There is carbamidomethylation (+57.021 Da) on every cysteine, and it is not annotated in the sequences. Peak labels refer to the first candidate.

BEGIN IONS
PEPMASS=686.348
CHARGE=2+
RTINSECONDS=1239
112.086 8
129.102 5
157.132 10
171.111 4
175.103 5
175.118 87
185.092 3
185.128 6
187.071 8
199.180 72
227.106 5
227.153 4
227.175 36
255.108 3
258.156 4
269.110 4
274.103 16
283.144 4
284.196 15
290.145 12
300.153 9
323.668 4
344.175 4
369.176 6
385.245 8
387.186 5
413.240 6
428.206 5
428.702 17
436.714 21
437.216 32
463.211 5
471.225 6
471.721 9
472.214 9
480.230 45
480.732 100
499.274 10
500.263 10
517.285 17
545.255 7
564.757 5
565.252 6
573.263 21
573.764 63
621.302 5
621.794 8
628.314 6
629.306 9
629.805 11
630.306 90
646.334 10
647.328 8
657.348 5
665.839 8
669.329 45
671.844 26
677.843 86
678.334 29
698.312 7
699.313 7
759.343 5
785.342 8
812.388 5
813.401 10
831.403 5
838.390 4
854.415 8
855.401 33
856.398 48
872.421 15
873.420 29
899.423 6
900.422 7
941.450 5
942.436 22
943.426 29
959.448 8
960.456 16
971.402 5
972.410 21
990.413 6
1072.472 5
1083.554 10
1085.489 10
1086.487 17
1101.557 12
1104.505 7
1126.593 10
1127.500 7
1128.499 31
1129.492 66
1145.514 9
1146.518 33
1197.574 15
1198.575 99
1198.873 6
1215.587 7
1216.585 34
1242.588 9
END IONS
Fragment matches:
175.12	y(1)
290.15	y(2)
517.29	y(4)
646.33	y(5)
872.42	y(7)
436.71	y(7)^2
959.45	y(8)
480.23	y(8)^2
1145.51	y(10)
573.26	y(10)^2
629.81	y(11)^2
227.18	b(2)
284.20	b(3)
413.24	b(4)
500.26	b(5)
855.40	b(8)
1197.57	b(11)
499.27	y(4)-18
628.31	y(5)-18
629.31	y(5)-17
854.42	y(7)-18
428.21	y(7)-17^2
941.45	y(8)-18
942.44	y(8)-17
471.23	y(8)-18^2
471.72	y(8)-17^2
1127.50	y(10)-18
1128.50	y(10)-17
199.18	a(2)
385.25	a(4)
274.10	internal GES
300.15	internal LGE
387.19	internal LGES
472.21	internal EARD
698.31	internal PEEARD
112.09	immonium R-17
Candidate: LLGESPEEARDR [confident, 99%]
Chemical formula: C56H94N18O22
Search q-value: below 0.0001

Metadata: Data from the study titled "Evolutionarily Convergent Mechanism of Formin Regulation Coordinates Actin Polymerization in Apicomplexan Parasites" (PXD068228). The specimen is from Toxoplasma gondii ME49. Experimental condition: strain: ME49; extract: in-gel tryptic digest. Digestion: trypsin. The peptides were measured on Orbitrap Eclipse.